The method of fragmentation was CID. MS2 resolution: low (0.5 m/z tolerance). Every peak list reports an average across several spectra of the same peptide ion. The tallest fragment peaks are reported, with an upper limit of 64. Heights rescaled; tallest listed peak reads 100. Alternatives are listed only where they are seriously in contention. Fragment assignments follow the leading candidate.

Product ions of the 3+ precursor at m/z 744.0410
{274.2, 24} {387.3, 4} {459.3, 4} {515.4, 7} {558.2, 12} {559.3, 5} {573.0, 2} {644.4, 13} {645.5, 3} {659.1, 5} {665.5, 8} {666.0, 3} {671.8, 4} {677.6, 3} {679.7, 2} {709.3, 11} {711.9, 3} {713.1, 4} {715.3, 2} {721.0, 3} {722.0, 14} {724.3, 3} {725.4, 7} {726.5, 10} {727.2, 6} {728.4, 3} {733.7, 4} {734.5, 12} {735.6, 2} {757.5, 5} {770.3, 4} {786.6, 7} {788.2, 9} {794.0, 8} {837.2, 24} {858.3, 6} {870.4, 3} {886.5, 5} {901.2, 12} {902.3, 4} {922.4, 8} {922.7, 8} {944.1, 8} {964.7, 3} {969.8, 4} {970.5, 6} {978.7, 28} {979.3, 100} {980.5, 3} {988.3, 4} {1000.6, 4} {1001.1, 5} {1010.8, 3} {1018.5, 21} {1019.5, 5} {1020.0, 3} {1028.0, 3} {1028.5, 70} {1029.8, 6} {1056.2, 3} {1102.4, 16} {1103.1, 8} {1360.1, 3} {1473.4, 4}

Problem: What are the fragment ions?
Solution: y2 +VR 274.2; y3 +L 387.3; y4 +Q 515.4; y5 +E 644.4; y6 +L 757.5; y7 +L 870.4; y11++ 665.5; y12++ +L 722.0; y13++ +E 786.6; y14++ +T 837.2; y15++ +V 886.5; y16++ +D 944.1; y17++ +L 1000.6; b4 459.3; b5 +V 558.2; b6 +T 659.1; b7 +E 788.2; b8 +L 901.2; b9 +S 988.3; b10 +N 1102.4; b14++ 794.0; b16++ +EQ 922.7; b17++ +L 979.3; b18++ +V 1028.5; b7-H2O 770.3; b12-H2O++ 671.8; b5 isotope 559.3; y5 isotope 645.5; b8 isotope 902.3

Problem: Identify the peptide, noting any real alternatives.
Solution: DDLDVTELSNEELLEQLVR, 99%

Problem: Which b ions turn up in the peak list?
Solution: b4, b5, b6, b7, b8, b9, b10, b14, b16, b17 and b18.

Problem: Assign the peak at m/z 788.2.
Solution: The m/z 788.2 peak is b7, meaning the first 7 residues (DDLDVTE), charge 1+.

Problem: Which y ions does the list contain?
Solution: y2, y3, y4, y5, y6, y7, y11, y12, y13, y14, y15, y16 and y17.